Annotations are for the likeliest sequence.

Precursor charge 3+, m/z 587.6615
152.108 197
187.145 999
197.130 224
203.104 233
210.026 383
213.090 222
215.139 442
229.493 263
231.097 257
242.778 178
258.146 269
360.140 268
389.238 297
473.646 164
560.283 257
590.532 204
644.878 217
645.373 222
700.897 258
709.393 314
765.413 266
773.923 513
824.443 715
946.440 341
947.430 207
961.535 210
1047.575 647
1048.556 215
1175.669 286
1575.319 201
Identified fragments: a2 = 187.145, y14++ = 824.443, y9 = 1047.575, y13++ = 773.923, b2 = 215.139, y12++ = 709.393, y3 = 389.238, y10 = 1175.669, y2-H2O = 258.146, int TEE = 360.140, y13-NH3++ = 765.413, y12-NH3++ = 700.897, int TE = 231.097, int TE-CO = 203.104, b2-H2O = 197.130, y11++ 13C = 645.373, y11++ = 644.878
Rank 1: LTEEIKSSENKILEK 0.99
PTMs: none; Molecular formula: C76H133N19O28; Theoretical neutral mass: 1759.9567 Da; Error: +3.4 ppm; Share of listed intensity explained: 68%

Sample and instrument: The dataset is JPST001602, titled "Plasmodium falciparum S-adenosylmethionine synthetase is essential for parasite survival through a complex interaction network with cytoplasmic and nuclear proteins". Biotin labelling (50 µM); streptavidin bead enrichment; SP3 tryptic digestion; nanoLC on HSS-T3 C18 with a 40-min gradient; Orbitrap Exploris 480 positive-mode DDA Top10; label-free quantification in MaxQuant; three technical replicates. The sample: organism: Plasmodium falciparum; strain: NF54; extract: streptavidin pull-down of biotinylated proteins; method: nanoLC-MS/MS Orbitrap Exploris 480 DDA positive mode. Enzyme: trypsin. Fragmentation was carried out by HCD.